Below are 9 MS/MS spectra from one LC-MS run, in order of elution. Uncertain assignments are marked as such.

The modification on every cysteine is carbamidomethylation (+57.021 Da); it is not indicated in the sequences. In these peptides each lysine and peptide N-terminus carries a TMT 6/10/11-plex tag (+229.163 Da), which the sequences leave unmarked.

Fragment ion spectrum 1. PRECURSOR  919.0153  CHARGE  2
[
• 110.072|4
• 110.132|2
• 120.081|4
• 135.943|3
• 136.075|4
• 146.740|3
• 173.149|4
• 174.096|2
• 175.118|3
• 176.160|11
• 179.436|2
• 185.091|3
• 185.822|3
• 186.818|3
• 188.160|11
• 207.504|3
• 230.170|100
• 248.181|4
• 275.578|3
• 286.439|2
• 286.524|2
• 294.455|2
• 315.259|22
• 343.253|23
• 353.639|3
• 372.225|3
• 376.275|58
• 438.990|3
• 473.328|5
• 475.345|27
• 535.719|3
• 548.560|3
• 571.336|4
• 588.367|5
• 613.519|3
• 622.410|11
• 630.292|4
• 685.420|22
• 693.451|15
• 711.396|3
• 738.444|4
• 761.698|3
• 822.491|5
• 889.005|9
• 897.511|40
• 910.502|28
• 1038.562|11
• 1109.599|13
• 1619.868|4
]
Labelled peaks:
y1 376.275
y2 475.345
y3 622.410
y4 693.451
y5 822.491
y7 1038.562
y8 1109.599
b1 343.253
b4-17 711.396
a1 315.259
p-17^2 910.502
imm(F) 120.081
intact tag 230.170
Peptide: IN[+0.9840]NRASEEAFVK
Match probability: 0.50
Other candidates: INN[+0.9840]RASEEAFVK 0.40

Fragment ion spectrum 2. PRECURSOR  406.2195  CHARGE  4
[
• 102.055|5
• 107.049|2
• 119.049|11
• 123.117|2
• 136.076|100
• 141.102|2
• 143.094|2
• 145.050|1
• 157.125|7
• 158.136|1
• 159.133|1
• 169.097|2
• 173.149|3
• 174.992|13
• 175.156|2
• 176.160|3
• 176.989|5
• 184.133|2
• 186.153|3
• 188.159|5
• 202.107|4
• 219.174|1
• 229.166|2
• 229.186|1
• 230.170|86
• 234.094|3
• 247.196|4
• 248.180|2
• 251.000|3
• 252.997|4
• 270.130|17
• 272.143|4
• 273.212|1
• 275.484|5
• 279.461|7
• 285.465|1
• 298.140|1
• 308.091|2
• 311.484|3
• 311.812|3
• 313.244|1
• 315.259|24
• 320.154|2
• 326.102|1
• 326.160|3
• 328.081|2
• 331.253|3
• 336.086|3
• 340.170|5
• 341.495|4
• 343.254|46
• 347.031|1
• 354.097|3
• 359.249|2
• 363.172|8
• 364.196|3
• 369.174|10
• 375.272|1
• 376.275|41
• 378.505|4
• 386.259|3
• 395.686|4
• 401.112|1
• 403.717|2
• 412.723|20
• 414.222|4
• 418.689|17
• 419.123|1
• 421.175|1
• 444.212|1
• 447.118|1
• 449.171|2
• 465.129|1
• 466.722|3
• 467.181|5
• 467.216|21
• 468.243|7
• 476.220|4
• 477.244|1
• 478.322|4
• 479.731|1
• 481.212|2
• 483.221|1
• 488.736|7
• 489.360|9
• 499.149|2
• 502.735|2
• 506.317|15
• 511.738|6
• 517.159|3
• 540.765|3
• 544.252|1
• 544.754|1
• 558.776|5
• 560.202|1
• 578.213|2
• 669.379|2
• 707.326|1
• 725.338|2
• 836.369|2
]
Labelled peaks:
y1 376.275
y2 489.360
y4^2 364.196
y5^2 412.723
y6^2 477.244
y7^2 558.776
b1 343.254
b2 506.317
b3 669.379
y1-17 359.249
y5-18^2 403.717
y6-18^2 468.243
a1 315.259
a2 478.322
int PA-28 141.102
int PA 169.097
int EPA 298.140
int PAE[+37.9469] 336.086
int PAE[+37.9469]L 449.171
int EPAE[+37.9469] 465.129
imm(E) 102.055
imm(Y) 136.076
intact tag 230.170
Peptide: LYYEPAELK plus a calcium ion in place of two protons (+37.947 Da), site not determined
Match probability: 0.90

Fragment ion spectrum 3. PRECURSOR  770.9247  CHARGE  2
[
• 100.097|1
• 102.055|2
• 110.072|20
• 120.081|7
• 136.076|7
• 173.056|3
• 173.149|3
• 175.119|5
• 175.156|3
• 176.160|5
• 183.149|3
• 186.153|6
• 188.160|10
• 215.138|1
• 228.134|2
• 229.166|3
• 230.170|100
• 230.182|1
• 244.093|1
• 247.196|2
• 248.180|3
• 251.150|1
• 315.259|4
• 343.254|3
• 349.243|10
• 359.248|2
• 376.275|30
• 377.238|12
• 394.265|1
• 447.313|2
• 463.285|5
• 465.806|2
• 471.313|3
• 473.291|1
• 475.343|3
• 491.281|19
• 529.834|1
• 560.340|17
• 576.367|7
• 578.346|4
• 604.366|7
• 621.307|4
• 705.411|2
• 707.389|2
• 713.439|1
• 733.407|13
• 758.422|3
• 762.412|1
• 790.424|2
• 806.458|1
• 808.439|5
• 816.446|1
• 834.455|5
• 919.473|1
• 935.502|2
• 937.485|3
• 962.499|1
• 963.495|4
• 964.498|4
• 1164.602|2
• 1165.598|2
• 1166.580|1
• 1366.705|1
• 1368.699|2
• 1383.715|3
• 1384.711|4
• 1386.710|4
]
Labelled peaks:
y1 376.275
y2 578.346
y3 707.389
y4 808.439
y5 937.485
y7 1164.602
b1 377.238
b2 491.281
b3 604.366
b4 733.407
b5 834.455
b6 963.495
y1-17 359.248
y2-18 560.340
y4-18 790.424
y5-18 919.473
b5-18 816.446
a1 349.243
a2 463.285
a3 576.367
a4 705.411
a5 806.458
a6 935.502
p-17^2 762.412
imm(E) 102.055
imm(F) 120.081
intact tag 230.170
b6 iso1 964.498
y7 iso1 1165.598
Peptide: FNLETEW[+15.9949]K
Match probability: 0.90
Molecular formula: C66[13C]8H111N13[15N]2O20
Matched intensity: 69%
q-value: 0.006

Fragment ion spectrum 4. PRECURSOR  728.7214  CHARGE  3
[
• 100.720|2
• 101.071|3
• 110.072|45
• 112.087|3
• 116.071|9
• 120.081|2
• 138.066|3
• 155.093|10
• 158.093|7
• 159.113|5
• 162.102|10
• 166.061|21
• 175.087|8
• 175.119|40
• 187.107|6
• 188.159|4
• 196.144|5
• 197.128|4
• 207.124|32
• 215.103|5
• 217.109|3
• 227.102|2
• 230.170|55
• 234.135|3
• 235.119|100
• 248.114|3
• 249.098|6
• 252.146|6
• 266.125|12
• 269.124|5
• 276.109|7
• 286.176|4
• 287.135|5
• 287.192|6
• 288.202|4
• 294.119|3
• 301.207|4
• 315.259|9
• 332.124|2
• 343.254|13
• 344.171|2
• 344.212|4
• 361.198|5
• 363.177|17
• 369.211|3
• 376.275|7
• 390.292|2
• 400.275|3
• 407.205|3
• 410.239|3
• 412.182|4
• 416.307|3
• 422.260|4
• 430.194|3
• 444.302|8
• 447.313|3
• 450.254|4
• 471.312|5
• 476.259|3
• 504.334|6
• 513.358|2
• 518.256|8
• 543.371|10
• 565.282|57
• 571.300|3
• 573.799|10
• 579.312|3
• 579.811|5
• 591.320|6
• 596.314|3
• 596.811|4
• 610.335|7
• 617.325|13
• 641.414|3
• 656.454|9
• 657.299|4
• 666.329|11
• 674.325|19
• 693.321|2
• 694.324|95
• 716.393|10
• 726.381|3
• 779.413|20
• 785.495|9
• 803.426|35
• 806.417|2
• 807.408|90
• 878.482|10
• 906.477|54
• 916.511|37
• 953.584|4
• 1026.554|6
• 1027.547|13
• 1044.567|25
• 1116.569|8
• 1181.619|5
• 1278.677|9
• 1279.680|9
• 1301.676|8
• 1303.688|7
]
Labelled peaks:
y1 175.119
y4 518.256
y5 617.325
y6 716.393
y7 803.426
y8 916.511
y9 1044.567
y10 1181.619
y10^2 591.320
y11 1278.677
b1 287.192
b2 450.254
b3 565.282
b4 694.324
b5 807.408
b6 906.477
y1-17 158.093
y2-17 287.135
y3-17 430.194
y9-18 1026.554
y9-17 1027.547
a2 422.260
a4 666.329
a5 779.413
a6 878.482
int SV-28 159.113
int SV 187.107
int VP 197.128
int PH-28 207.124
int AE[+14.0157] 215.103
int PH 235.119
int HQ 266.125
int SVV 286.176
int PHQ 363.177
int PHQI 476.259
imm(Q) 101.071
imm(H) 110.072
imm(R-17) 112.087
intact tag 230.170
y11 iso1 1279.680
Peptide: GYDELVPHQISVVAE[+14.0157]ER
Match probability: 0.80
Other candidates: GYDELVPHQISVVAEE[+14.0157]R 0.10
The peaks do not settle the modification site.

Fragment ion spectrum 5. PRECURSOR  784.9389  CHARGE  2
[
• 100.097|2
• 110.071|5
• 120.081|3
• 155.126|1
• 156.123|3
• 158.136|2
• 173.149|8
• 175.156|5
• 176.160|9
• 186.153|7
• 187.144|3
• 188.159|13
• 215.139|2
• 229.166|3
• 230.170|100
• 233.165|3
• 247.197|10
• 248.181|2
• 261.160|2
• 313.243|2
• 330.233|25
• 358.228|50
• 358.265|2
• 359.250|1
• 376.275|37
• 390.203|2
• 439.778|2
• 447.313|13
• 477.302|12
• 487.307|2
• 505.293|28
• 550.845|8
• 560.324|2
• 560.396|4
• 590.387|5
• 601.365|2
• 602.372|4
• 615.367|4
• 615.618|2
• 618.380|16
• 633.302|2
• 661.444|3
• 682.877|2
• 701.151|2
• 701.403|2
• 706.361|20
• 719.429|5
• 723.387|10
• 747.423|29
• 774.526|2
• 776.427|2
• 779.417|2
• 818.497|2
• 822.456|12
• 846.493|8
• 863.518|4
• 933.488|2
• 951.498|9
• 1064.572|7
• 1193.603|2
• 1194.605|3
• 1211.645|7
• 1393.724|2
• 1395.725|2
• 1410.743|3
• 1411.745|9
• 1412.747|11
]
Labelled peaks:
y1 376.275
y3 723.387
y4 822.456
y5 951.498
y7 1211.645
b1 358.228
b2 505.293
b3 618.380
b4 747.423
b5 846.493
b7 1193.603
y1-18 358.265
y1-17 359.250
y2-18 487.307
y3-17 706.361
y5-18 933.488
a1 330.233
a2 477.302
a3 590.387
a4 719.429
a5 818.497
p-17^2 776.427
int FL-28 233.165
int FL 261.160
int FLE 390.203
imm(F) 120.081
intact tag 230.170
b7 iso1 1194.605
Peptide: QFLEVW[+31.9898]EK
Match probability: 0.90
Molecular formula: C68[13C]8H115N13[15N]2O20
Matched intensity: 70%
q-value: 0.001

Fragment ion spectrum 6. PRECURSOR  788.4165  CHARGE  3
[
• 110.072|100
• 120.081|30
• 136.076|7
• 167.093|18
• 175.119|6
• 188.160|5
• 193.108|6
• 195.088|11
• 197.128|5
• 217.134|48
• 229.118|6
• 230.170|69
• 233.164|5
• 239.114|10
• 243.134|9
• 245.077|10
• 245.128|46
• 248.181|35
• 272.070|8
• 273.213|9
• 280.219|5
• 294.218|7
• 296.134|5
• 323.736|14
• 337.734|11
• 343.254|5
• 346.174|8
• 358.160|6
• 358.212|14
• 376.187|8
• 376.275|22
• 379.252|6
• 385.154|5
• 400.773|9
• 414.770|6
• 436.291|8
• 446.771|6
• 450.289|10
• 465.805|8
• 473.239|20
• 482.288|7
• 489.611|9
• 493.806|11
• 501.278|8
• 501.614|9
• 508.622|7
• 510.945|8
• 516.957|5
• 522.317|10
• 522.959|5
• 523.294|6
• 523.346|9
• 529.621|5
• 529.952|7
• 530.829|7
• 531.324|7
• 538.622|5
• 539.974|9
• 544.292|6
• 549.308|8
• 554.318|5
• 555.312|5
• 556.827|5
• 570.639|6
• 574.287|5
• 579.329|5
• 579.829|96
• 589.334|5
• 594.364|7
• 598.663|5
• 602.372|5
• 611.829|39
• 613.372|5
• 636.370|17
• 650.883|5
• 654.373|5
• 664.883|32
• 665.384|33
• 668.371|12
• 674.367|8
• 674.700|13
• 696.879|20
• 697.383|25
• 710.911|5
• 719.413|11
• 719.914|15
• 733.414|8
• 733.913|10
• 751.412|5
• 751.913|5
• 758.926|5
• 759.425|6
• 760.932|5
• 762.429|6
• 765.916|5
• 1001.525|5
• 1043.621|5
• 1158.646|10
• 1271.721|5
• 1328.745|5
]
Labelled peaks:
b1^2 294.218
b2^2 337.734
b4^2 446.771
b5^2 482.288
b7^2 554.318
b8^2 611.829
b9^2 668.371
b10^2 696.879
y2-18 243.134
y3-18 358.160
b7-64 1043.621
b8-64 1158.646
int GHT 296.134
int TPF 346.174
int PFL 358.212
int FLD 376.187
int PFLD 473.239
imm(H) 110.072
imm(F) 120.081
intact tag 230.170
b10^2 iso1 697.383
Peptide: KSM[+15.9949]AASGN[+0.9840]LGHTPFLDEL
Match probability: 0.40

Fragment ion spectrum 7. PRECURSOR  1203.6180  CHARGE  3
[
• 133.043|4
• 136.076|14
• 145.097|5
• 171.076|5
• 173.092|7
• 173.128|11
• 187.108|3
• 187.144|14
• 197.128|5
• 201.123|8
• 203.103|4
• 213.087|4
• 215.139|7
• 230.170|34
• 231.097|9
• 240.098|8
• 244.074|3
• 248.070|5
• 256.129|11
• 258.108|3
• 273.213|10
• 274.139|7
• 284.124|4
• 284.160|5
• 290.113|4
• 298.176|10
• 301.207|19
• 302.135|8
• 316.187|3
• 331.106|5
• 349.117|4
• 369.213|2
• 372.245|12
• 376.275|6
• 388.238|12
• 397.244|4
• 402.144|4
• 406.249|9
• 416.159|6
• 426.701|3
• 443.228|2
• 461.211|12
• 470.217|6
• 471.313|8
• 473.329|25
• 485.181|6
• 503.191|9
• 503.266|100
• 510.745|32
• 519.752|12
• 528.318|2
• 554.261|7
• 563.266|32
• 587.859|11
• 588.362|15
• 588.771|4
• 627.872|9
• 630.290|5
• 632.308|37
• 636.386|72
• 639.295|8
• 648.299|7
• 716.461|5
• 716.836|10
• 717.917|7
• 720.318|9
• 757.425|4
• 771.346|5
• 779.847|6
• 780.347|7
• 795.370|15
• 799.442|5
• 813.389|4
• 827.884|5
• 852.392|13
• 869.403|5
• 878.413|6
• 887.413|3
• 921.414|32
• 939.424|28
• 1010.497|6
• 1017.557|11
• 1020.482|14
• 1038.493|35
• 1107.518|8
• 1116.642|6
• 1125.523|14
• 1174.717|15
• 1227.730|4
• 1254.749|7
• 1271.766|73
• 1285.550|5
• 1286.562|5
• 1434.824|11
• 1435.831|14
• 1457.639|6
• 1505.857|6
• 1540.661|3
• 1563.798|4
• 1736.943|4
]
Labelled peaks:
y1 376.275
y2 473.329
y4 716.461
y8 1174.717
y8^2 587.859
y9 1271.766
y9^2 636.386
y10 1434.824
y10^2 717.917
y11 1505.857
b1 301.207
b2 388.238
b3 503.266
b4 632.308
b5 795.370
b6 852.392
b7 939.424
b8 1038.493
b9 1125.523
b10 1285.550
b12 1457.639
y9-17 1254.749
y9-17^2 627.872
b7-18 921.414
b8-18 1020.482
b9-18 1107.518
a1 273.213
a8 1010.497
int TA-28 145.097
int TA 173.092
int TV-28 173.128
int SV 187.108
int TL-28 187.144
int TL-18 197.128
int TV 201.123
int TE-28 203.103
int TE-18 213.087
int TL 215.139
int TE 231.097
int SC 248.070
int SVS-18 256.129
int SVS 274.139
int TEA-18 284.124
int TLT-18 298.176
int TEA 302.135
int TLT 316.187
int SCT-18 331.106
int SCT 349.117
int PPTF 443.228
imm(C(cam)) 133.043
imm(Y) 136.076
intact tag 230.170
y8^2 iso1 588.362
b10 iso1 1286.562
y10 iso1 1435.831
Peptide: ASN[+0.9840]EYGSVSCTATLTVTEAYPPTFLSRPK picked at isotope +2
Match probability: 0.90
Molecular formula: C154[13C]8H254N36[15N]2O52S
Matched intensity: 72%

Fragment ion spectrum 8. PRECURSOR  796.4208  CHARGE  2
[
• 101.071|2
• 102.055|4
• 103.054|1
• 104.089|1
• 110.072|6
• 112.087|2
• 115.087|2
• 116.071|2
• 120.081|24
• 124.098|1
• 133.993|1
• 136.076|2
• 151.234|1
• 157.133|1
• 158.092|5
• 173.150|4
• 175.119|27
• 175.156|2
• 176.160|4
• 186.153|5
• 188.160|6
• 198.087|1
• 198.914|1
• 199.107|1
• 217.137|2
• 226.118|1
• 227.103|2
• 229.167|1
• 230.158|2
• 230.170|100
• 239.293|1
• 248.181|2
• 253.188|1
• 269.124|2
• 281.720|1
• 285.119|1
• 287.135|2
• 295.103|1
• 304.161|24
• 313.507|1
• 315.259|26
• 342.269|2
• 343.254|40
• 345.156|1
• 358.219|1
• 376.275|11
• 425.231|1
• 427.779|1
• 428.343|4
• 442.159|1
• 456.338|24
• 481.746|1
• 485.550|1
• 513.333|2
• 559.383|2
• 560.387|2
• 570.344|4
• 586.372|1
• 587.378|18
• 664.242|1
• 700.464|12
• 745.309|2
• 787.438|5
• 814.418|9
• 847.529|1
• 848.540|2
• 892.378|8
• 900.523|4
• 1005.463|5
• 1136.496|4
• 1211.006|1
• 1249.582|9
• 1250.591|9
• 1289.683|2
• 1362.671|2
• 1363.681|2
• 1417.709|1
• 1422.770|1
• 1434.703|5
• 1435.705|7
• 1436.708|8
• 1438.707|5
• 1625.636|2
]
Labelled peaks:
y1 175.119
y2 304.161
y7 745.309
y8 892.378
y9 1005.463
y10 1136.496
y11 1249.582
b1 343.254
b2 456.338
b3 587.378
b4 700.464
b5 847.529
y1-17 158.092
y2-17 287.135
a1 315.259
a2 428.343
a3 559.383
imm(E) 102.055
imm(R-17) 112.087
imm(F) 120.081
intact tag 230.170
y11 iso1 1250.591
Peptide: IIMLFTD[-18.0106]GGEER
Match probability: 0.60
Other candidates: IIMLFT[-18.0106]DGGEER 0.15; IIMLFTDGGE[-18.0106]ER 0.10
The peaks do not settle the modification site.

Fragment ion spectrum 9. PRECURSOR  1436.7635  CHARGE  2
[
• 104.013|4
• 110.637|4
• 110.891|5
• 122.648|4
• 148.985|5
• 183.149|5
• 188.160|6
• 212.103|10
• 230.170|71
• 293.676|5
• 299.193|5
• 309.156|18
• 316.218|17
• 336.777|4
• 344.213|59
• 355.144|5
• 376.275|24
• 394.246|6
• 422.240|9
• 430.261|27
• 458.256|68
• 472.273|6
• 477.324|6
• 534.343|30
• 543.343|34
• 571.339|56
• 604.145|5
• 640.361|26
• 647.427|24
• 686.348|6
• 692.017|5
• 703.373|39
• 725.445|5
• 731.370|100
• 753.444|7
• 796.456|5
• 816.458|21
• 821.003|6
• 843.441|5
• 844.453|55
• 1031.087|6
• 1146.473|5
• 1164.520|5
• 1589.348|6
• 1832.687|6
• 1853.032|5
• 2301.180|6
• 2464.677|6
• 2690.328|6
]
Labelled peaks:
y1 376.275
y2 477.324
y3 534.343
y4 647.427
y18 2301.180
b1 344.213
b2 458.256
b3 571.339
b4 731.370
b5 844.453
a1 316.218
a2 430.261
a3 543.343
a4 703.373
a5 816.458
int PN 212.103
int PPN 309.156
int CPP 355.144
int PPNI 422.240
intact tag 230.170
Peptide: NNLCLPICPPNIESMEILGTK picked at isotope +1
Match probability: 0.90
Molecular formula: C119[13C]8H213N29[15N]2O37S3
Matched intensity: 80%
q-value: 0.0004

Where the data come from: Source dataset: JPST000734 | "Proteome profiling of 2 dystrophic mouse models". Sample origin: Mus musculus. The sample: strain: C57BL/6 background; material: tibialis anterior muscle; health: mixed: healthy and Duchenne muscular dystrophy models; multiplexed genotypes: wild type, mdx, mdx52 (3 mice each); fraction: IEF fraction 57. Proteolytic enzyme: trypsin. Mass spectrometer: Q Exactive. Fragmentation method: HCD.